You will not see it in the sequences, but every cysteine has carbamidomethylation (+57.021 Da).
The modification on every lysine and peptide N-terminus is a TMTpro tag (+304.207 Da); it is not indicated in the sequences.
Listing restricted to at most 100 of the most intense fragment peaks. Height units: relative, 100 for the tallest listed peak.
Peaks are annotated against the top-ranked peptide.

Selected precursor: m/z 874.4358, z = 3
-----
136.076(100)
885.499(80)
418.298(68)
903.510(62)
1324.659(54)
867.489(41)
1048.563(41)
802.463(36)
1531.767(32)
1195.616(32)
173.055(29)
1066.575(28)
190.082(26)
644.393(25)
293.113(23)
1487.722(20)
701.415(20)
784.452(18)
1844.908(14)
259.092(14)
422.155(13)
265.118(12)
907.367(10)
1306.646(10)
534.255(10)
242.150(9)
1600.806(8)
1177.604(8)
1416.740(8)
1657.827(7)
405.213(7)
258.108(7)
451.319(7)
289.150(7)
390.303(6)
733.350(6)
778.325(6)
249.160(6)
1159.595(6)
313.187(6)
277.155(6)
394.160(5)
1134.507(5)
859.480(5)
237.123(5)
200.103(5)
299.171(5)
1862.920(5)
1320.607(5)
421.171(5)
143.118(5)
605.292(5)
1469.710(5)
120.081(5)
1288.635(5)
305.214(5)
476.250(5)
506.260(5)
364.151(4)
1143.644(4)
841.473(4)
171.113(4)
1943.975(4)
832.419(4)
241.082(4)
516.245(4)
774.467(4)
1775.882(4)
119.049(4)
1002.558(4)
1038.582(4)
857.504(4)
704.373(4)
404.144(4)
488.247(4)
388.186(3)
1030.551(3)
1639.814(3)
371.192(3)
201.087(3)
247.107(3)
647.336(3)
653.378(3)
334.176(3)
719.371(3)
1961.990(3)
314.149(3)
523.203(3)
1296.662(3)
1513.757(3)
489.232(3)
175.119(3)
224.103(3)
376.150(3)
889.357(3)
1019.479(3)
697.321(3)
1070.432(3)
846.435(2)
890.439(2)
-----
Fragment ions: {"190.082": "y2 +GN", "289.150": "y3 +V", "488.247": "y5 +QA", "418.298": "b1 +L", "644.393": "b3 +PE", "701.415": "b4 +G", "802.463": "b5 +T", "903.510": "b6 +T", "1066.575": "b7 +Y", "1195.616": "b8 +E", "1324.659": "b9 +E", "1487.722": "b10 +Y", "1600.806": "b11 +L", "1657.827": "b12 +G", "173.055": "y2-NH3", "784.452": "b5-H2O", "885.499": "b6-H2O", "1048.563": "b7-H2O", "1177.604": "b8-H2O", "1306.646": "b9-H2O", "1469.710": "b10-H2O", "1639.814": "b12-H2O", "390.303": "a1", "774.467": "a5", "1038.582": "a7", "1296.662": "a9", "143.118": "int(LG-CO)", "171.113": "int(LG)", "200.103": "int(QA)", "201.087": "int(AE)", "237.123": "int(TY-CO)", "241.082": "int(EE-H2O)", "242.150": "int(LQ)", "247.107": "int(TY-H2O)", "249.160": "int(YL-CO)", "258.108": "int(GAE)", "259.092": "int(EE)", "265.118": "int(TY)", "277.155": "int(YL)", "293.113": "int(YE)", "299.171": "int(QAV)", "313.187": "int(LQA)", "334.176": "int(YLG)", "364.151": "int(AEY)", "371.192": "int(LGAE)", "376.150": "int(TYE-H2O)", "394.160": "int(TYE)", "404.144": "int(YEE-H2O)", "405.213": "int(YLQ)", "421.171": "int(GAEY)", "422.155": "int(YEE)", "476.250": "int(YLQA)", "523.203": "int(TYEE)", "534.255": "int(EYLQ)", "136.076": "immonium Y", "305.214": "whole tag"}
Suggested sequence: LPEGTTYEEYLGAEYLQAVGN
Confidence in the match: 0.99
Alternatives: n/a
Molecular formula: C112[13C]7H178N24[15N]2O40
Calculated mass: 2620.2869 Da
Intensity explained: 78%
Cleavages seen: 14 of 20
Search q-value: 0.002
Precursor neutral mass: 2620.286 Da
Termini: one end was not made by the enzyme
Stretches of unproven order: P2-E3, A13-L16, Q17-A18, G20-N21

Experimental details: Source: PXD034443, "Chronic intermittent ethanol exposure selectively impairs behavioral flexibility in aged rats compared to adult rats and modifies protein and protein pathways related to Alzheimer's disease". Biological source: Rattus norvegicus. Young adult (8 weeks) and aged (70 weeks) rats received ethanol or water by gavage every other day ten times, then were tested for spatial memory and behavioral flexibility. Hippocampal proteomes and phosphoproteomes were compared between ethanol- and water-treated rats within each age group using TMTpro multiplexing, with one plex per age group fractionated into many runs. The sample: material: hippocampus; time: aged (70 weeks old at start); tmt mix: ethanol gavage and water gavage rats; fraction: 17. The protease used was trypsin. Data acquired on Q Exactive HF.